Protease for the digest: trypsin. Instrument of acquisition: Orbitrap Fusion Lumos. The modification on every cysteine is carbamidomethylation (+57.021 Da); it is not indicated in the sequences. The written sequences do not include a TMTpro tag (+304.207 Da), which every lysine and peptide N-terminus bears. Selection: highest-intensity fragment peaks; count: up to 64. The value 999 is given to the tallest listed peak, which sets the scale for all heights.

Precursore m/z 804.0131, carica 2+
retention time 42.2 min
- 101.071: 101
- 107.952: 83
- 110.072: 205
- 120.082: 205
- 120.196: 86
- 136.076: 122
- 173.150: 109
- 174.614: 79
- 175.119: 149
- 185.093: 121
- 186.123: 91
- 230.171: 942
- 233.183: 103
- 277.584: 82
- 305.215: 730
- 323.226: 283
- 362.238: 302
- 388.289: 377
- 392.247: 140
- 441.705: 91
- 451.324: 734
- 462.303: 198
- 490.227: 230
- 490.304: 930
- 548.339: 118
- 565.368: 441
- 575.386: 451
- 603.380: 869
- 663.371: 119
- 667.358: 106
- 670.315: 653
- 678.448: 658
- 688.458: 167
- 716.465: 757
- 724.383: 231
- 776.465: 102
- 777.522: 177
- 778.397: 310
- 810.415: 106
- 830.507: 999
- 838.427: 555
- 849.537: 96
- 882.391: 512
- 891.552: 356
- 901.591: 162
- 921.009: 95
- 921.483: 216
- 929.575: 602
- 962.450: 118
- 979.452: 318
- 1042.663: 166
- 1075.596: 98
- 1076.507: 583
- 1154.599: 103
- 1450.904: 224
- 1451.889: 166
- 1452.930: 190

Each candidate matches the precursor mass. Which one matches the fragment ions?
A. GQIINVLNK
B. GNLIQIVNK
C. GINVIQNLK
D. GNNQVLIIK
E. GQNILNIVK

Answer: A (GQIINVLNK).

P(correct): 0.99
Ion assignments:
mz,ion
101.071,imm Q
305.215,whole tag
362.238,b1
451.324,y1
462.303,a2
490.304,b2
548.339,y2-NH3
565.368,y2
575.386,a3
603.380,b3
678.448,y3
716.465,b4
777.522,y4
830.507,b5
891.552,y5
929.575,b6
1042.663,b7